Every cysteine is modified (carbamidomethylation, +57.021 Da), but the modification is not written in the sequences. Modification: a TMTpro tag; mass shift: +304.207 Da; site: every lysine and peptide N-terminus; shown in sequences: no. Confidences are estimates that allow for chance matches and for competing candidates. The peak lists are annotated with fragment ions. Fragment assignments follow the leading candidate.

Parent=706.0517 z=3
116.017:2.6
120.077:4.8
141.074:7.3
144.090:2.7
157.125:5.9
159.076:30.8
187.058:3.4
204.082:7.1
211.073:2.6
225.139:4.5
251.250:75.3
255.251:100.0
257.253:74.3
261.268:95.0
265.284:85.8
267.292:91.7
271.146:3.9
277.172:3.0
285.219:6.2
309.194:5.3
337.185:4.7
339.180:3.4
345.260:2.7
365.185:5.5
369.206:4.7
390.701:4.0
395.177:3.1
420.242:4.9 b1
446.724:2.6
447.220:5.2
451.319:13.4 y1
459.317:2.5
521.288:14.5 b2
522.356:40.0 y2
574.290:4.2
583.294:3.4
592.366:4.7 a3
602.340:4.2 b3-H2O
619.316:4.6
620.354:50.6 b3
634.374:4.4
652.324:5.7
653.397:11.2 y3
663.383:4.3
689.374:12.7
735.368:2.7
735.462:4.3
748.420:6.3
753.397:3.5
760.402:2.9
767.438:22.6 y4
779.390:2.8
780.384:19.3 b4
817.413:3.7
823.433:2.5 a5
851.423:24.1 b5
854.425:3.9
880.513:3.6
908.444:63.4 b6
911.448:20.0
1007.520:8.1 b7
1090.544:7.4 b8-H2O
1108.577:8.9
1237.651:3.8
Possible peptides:
  DTVCAGVTGAINMAK (confident)
Modified residues: only the fixed ones
Elemental formula: C77[13C]14H156N20[15N]4O28S2
Calculated monoisotopic mass: 2115.1313 Da
Explained intensity: 28%
Bonds covered: 11 of 14
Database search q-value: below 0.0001
Protein: Perilipin-4 (Plin4, A0A3L7HKZ8)
Neutral mass: 2115.133 Da

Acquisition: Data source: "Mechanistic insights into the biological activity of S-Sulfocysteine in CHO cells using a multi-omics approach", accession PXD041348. The sample comes from Cricetulus griseus. Conditions of this sample: run type: fraction series; strain: CHO-K1 GS; material: cells; extract: tryptic peptides, high pH reversed-phase fraction; fraction: fraction 3. The peptides come from proteins digested with trypsin. Mass spectrometer used: timsTOF Pro.